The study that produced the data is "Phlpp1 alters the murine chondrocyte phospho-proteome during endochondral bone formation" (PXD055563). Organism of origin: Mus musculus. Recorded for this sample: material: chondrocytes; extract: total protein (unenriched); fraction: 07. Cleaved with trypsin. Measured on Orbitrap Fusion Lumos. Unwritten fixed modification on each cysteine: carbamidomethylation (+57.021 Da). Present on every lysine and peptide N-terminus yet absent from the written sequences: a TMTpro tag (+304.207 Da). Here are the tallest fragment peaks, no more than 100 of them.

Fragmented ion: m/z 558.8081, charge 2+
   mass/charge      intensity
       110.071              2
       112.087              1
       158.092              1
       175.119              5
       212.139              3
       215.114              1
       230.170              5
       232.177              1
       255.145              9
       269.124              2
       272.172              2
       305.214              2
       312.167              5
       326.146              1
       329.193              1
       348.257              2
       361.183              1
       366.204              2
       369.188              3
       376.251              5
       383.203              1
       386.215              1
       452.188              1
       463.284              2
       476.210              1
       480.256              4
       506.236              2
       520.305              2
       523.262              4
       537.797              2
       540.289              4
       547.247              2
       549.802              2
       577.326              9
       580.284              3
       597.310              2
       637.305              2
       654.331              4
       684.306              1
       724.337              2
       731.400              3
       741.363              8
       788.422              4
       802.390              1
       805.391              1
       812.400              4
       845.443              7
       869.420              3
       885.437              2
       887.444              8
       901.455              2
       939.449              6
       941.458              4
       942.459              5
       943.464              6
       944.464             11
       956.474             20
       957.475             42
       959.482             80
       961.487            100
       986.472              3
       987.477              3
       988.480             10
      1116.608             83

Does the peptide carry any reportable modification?
No reportable modification.

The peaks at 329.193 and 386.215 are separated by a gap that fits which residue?
The step is 57.022; glycine (G) has residue mass 57.021 and matches it.

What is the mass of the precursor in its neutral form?
1115.602 Da, found by subtracting 1.00728 from the m/z and multiplying the difference by 2.

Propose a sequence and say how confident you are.
ASGGPGGGPR 0.99

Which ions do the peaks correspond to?
y1 at 175.119; y2 at 272.172; y3 at 329.193; y4 at 386.215; y6 at 540.289; y7 at 597.310; y8 at 654.331; y9 at 741.363; b1 at 376.251; b2 at 463.284; b3 at 520.305; b4 at 577.326; b6 at 731.400; b7 at 788.422; b8 at 845.443; y1-NH3 at 158.092; y2-NH3 at 255.145; y3-NH3 at 312.167; y4-NH3 at 369.188; y6-NH3 at 523.262; y7-NH3 at 580.284; y8-NH3 at 637.305; y9-NH3 at 724.337; a1 at 348.257; precursor-H2O++ at 549.802; precursor at 1116.608; imm R-NH3 at 112.087; tag ion at 305.214

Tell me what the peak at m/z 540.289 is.
The peak at m/z 540.289 belongs to y6, i.e. the last 6 residues (PGGGPR), charge 1+.

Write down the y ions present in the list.
y1, y2, y3, y4, y6, y7, y8 and y9.